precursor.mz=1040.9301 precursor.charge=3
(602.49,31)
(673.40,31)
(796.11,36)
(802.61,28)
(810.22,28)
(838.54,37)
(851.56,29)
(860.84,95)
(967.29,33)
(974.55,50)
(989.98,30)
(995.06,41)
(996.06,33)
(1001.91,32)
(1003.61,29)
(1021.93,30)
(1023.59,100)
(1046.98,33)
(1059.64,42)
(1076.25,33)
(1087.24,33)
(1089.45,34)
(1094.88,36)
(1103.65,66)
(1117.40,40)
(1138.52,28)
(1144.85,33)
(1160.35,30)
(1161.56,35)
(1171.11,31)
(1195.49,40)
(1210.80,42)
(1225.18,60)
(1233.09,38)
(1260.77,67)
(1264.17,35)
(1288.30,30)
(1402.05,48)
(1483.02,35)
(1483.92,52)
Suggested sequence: [TMT6plex]-LSMSQLNEK[TMT6plex]ETPFELIEALLK[TMT6plex] (90%)
Chemical formula: C133[13C]12H241N28[15N]3O41S; Theoretical neutral mass: 3119.7761 Da; Precursor mass error: -2.4 ppm; Matched intensity: 33%; Stretches of unproven order: L1-N7, K9-E10, P12-E14, L19-K21
Peak annotations: 602.49 (y3 +LLK[TMT6plex]), 673.40 (y4 +A), 802.61 (y5 +E), 1402.05 (y10), 995.06 (y13^2 +K[TMT6plex]ET), 1059.64 (y14^2 +E), 1003.61 (b7), 810.22 (b10^2 +EK[TMT6plex]E), 860.84 (b11^2 +T), 1046.98 (b14^2 +PFE), 1103.65 (b15^2 +L), 1160.35 (b16^2 +I), 851.56 (b11-H2O^2)

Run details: Source species: Homo sapiens. The protease used was trypsin. Instrument and fragmentation method: Orbitrap Fusion, CID. Fragment tolerance: 0.5 m/z.